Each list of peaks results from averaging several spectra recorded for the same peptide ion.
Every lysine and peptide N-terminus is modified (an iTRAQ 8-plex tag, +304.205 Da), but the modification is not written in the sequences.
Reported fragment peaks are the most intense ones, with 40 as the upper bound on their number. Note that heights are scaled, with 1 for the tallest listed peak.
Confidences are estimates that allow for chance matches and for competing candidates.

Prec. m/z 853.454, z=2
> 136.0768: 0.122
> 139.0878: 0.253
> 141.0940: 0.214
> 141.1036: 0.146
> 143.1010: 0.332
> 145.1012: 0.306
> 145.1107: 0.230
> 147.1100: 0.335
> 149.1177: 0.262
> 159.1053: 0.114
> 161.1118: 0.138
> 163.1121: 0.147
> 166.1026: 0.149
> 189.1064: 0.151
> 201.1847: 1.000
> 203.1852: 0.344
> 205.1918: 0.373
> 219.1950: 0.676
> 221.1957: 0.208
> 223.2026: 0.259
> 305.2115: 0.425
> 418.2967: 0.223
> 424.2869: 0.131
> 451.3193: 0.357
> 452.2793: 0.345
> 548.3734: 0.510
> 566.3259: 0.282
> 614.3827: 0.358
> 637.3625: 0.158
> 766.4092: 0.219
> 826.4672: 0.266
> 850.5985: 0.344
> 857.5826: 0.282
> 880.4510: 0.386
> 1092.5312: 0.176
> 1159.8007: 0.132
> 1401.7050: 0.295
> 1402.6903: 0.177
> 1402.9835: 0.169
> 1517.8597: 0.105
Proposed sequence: FNAENPDYK
Probability: 99%
Chemical formula: C63[13C]14H116N18[15N]2O23 | Intensity explained: 29% | Taxon: Escherichia coli | Order not shown by the fragments: P6-D7
Identified fragments: 305.2115 = whole tag, 880.4510 = b5, 614.3827 = y2, 451.3193 = y1, 452.2793 = b1, 566.3259 = b2, 826.4672 = y4, 766.4092 = b4, 1092.5312 = b7, 637.3625 = b3, 424.2869 = a1, 136.0768 = immonium Y

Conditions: Sample: Escherichia coli. Tandem mass spectra were obtained by HCD.